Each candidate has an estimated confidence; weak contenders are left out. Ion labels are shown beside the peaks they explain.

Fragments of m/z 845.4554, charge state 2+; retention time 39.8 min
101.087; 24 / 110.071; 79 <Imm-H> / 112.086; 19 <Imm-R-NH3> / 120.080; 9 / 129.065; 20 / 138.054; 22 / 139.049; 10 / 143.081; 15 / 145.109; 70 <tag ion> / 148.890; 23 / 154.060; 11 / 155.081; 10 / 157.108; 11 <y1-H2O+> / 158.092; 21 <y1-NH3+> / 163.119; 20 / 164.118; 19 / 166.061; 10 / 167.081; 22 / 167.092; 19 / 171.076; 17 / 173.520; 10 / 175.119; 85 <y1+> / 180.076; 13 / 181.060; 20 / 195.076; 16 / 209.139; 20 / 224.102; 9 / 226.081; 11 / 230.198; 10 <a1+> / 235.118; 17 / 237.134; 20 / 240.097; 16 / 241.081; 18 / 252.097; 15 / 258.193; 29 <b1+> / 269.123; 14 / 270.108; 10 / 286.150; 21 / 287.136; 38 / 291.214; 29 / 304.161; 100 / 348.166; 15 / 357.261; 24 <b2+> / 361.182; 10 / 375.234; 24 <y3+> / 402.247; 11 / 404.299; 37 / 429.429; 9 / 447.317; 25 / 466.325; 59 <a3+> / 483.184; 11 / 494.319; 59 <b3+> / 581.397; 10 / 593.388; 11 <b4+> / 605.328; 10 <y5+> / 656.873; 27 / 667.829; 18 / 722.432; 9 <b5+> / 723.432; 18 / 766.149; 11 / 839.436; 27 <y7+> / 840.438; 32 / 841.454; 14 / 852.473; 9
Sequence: (+144.10)-LVHVEEPHTETVR, probability 99%
Elemental formula: C71[13C]3H120N21[15N]O23
Precursor error: -0.3 ppm
Intensity explained: 38%
Bonds covered: 9 of 12
From protein: Alpha-2-macroglobulin (A2M, P01023)
Protein positions: 720-732
Protein's organism: Homo sapiens
Measured neutral mass: 1688.896 Da
Order not fixed by the main ion series: P7-H8, T9-E10, T11-V12

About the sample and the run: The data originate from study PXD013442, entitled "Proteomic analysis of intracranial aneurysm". The sample was prepared from Homo sapiens. Conditions of this sample: material: brain vessel tissue; groups in itraq mix: control and three intracranial aneurysm subgroups (pooled). Digestion of the proteins employed trypsin. MS2 spectra: HCD, acquired on LTQ Orbitrap.